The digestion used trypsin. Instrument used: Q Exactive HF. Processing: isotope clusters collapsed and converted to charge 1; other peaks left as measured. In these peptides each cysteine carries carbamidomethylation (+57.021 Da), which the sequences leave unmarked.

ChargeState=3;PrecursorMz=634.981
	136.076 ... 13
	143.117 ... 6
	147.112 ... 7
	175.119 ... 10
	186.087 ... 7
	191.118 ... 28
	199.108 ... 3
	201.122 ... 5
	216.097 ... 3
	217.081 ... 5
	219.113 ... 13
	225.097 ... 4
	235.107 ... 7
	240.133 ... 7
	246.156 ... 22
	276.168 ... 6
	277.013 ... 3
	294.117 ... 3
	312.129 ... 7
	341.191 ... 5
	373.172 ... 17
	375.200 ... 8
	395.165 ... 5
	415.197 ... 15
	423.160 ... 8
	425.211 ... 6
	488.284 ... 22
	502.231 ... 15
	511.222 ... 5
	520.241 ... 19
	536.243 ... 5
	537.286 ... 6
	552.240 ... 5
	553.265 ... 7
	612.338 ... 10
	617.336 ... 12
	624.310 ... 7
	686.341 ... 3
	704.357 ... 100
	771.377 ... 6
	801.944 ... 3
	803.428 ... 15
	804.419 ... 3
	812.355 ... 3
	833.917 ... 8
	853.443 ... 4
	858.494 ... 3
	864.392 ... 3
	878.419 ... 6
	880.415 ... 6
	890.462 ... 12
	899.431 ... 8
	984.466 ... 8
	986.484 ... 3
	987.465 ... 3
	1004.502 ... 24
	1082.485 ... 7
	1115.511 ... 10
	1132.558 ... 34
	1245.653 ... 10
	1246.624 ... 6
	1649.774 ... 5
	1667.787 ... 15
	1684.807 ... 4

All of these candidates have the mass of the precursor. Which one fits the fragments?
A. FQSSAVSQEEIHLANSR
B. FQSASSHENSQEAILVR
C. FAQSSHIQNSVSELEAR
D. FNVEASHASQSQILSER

FAQSSHIQNSVSELEAR (C).

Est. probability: 0.99
Assignments:
175.119: y1
191.118: a2
216.097: internal QS
217.081: internal SE
219.113: b2
225.097: internal SH
246.156: y2
294.117: internal SSH-H2O
312.129: internal SSH
375.200: y3
488.284: y4
686.341: y6-H2O
704.357: y6
771.377: b7
803.428: y7
833.917: y15-H2O(2+)
890.462: y8
899.431: b8
986.484: y9-H2O
987.465: y9-NH3
1004.502: y9
1132.558: y10
1245.653: y11
1667.787: y15-NH3
1684.807: y15